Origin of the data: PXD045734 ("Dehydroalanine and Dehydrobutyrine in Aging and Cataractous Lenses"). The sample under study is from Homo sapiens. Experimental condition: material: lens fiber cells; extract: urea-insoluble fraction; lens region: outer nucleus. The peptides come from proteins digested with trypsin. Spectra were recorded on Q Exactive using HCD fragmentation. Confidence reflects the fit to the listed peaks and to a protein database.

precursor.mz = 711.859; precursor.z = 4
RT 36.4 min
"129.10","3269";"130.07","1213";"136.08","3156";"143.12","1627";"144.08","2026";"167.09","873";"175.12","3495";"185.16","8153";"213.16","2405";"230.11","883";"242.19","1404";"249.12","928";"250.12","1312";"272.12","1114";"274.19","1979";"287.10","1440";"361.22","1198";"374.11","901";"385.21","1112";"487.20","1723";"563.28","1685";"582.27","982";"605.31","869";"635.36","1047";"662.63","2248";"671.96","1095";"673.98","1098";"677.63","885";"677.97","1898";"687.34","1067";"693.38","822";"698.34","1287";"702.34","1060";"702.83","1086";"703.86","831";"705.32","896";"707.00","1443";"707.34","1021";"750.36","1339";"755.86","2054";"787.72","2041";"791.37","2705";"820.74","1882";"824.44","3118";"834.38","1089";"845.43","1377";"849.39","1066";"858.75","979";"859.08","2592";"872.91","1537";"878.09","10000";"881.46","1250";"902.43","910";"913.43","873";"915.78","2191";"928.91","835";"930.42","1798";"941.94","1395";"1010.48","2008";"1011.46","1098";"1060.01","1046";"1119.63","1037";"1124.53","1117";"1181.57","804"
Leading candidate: VLGDVIEVHGK(cm)HEERQDEHGFISR
Assignment confidence: tentative, 40%
Measured neutral mass: 2843.407 Da
Fragment annotation: {"175.12": "y1", "185.16": "a2", "213.16": "b2", "242.19": "a3", "272.12": "internal GDV", "385.21": "b4", "673.98": "y16+++", "787.72": "y19+++", "820.74": "y20+++", "845.43": "y7", "859.08": "y21+++", "878.09": "y22+++", "913.43": "y14++", "915.78": "y23+++", "941.94": "y15++", "1010.48": "y16++", "1060.01": "y17++", "1124.53": "y18++"}